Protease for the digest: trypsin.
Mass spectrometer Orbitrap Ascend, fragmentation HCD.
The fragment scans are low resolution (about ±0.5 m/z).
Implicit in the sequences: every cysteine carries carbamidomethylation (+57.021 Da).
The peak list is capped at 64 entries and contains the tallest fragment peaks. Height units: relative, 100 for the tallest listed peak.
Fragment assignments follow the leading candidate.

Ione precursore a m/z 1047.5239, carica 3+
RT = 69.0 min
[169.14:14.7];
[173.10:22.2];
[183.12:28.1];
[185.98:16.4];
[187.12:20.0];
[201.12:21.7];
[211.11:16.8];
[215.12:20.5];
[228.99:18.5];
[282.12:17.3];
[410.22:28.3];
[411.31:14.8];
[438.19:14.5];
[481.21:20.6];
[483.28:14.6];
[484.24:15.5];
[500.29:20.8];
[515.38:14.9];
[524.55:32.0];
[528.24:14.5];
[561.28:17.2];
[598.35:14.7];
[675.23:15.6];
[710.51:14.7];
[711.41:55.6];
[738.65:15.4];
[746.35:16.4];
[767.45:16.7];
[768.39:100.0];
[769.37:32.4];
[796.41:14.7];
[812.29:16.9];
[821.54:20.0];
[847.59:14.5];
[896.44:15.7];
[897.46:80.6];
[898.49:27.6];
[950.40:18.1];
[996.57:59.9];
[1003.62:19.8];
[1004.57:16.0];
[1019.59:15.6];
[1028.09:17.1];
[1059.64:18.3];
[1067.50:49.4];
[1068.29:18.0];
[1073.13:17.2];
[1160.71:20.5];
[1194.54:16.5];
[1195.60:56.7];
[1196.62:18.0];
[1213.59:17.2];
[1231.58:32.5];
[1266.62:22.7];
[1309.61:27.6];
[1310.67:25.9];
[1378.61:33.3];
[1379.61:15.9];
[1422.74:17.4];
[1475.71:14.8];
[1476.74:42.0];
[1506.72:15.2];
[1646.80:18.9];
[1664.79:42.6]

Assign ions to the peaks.
- 711.41: y6
- 768.39: y7 +G
- 897.46: y8 +E
- 996.57: y9 +V
- 1067.50: y10 +A
- 1195.60: y11 +Q
- 598.35: y11^2+
- 1266.62: y12 +A
- 1476.74: y14 +PL
- 215.12: b2 +DV
- 1059.64: b9
- 1160.71: b10 +T
- 1231.58: b11 +A
- 1378.61: b12 +F
- 1506.72: b13 +Q
- 1664.79: b15 +GT
- 1073.13: b20^2+
- 1213.59: b11-H2O
- 1646.80: b15-H2O
- 187.12: a2
- 769.37: y7 iso1
- 898.49: y8 iso1
- 1196.62: y11 iso1
- 1379.61: b12 iso1

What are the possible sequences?
* DVVFNYLHATAFQGTPLAQAVEGPSENVR(+10) (almost certain, 99%)